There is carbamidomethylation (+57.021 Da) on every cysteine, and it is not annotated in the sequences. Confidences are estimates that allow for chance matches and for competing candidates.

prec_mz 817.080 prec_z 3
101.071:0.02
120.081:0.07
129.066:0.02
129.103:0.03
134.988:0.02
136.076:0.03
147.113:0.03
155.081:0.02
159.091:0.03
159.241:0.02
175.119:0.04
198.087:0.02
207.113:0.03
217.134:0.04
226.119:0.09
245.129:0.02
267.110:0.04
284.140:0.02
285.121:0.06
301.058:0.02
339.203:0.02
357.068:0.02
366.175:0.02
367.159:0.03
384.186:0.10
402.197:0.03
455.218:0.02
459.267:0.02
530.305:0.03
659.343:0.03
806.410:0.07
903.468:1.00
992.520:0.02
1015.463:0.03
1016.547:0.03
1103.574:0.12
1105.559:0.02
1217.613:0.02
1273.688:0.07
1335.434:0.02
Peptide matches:
  GASSVPGALTM[Oxidation]GMGISLPFEAGLNR | weak, 55%
  GASSVPGALTMGM[Oxidation]GISLPFEAGLNR | very weak, 35%
Too few site-determining ions to place the modification firmly.
Measured neutral mass: 2448.218 Da
Identified fragments (best match):
101.071:0.02 a2
120.081:0.07 immonium F
129.066:0.02 b2
129.103:0.03 n/a
134.988:0.02 n/a
136.076:0.03 n/a
147.113:0.03 n/a
155.081:0.02 internal PG
159.091:0.03 n/a
159.241:0.02 n/a
175.119:0.04 y1
198.087:0.02 b3-H2O
207.113:0.03 n/a
217.134:0.04 internal PF-CO
226.119:0.09 internal PGA
245.129:0.02 internal PF
267.110:0.04 n/a
284.140:0.02 n/a
285.121:0.06 b4-H2O
301.058:0.02 n/a
339.203:0.02 internal PGAL
357.068:0.02 n/a
366.175:0.02 n/a
367.159:0.03 n/a
384.186:0.10 b5-H2O
402.197:0.03 b5
455.218:0.02 n/a
459.267:0.02 y4
530.305:0.03 y5
659.343:0.03 y6
806.410:0.07 y7
903.468:1.00 y8
992.520:0.02 n/a
1015.463:0.03 n/a
1016.547:0.03 y9
1103.574:0.12 y10
1105.559:0.02 n/a
1217.613:0.02 n/a
1273.688:0.07 y12
1335.434:0.02 n/a

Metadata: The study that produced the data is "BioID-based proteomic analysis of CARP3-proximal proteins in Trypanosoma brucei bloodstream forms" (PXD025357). Sample from Trypanosoma brucei. The study asks which proteins lie close to the flagellar tip protein CARP3, which is needed for social motility and tsetse fly salivary gland colonization in Trypanosoma brucei. Sample conditions: material: cells; time: bloodstream form. The protease used was trypsin. For these measurements the instrument was Q Exactive. Note that fragments of known charge are reported as if singly charged.